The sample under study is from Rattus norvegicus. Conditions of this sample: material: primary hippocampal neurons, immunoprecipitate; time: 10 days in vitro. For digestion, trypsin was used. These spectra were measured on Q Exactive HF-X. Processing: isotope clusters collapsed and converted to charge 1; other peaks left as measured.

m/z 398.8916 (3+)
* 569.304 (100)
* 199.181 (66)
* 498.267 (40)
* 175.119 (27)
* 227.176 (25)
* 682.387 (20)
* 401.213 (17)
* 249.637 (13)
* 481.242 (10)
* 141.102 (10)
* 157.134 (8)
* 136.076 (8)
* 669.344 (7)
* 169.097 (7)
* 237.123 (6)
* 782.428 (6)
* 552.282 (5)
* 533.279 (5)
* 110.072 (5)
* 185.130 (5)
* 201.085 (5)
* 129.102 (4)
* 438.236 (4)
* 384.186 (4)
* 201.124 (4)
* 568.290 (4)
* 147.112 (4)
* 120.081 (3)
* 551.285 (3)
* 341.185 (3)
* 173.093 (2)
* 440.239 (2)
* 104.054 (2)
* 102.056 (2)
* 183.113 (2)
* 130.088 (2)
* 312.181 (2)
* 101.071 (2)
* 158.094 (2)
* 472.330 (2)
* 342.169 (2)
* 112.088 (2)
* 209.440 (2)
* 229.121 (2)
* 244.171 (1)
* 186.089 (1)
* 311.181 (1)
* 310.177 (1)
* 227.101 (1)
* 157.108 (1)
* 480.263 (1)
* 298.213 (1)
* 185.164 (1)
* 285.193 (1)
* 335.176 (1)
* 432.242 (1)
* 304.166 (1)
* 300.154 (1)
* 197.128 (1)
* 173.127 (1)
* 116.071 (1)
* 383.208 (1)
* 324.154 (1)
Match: LAEVLTQQHR, probability 90%
Mods: none
Theoretical neutral mass: 1193.6517 Da
Precursor error: +1.1 ppm
Intensity explained: 16%
Backbone bonds with an ion: 7 of 9
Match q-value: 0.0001
Order not fixed by the main ion series: L1-A2, E3-V4
Assignments: 175.119 = y1 | 157.134 = a2 | 669.344 = y5 | 782.428 = y6 | 110.072 = imm H | 185.130 = b2 | 568.290 = y4 | 440.239 = y3 | 102.056 = imm E | 312.181 = y2 | 101.071 = imm Q | 158.094 = y1-17 | 112.088 = imm R-17 | 157.108 = y1-18 | 335.176 = y5^2 | 432.242 = y7-18^2 | 383.208 = y6-17^2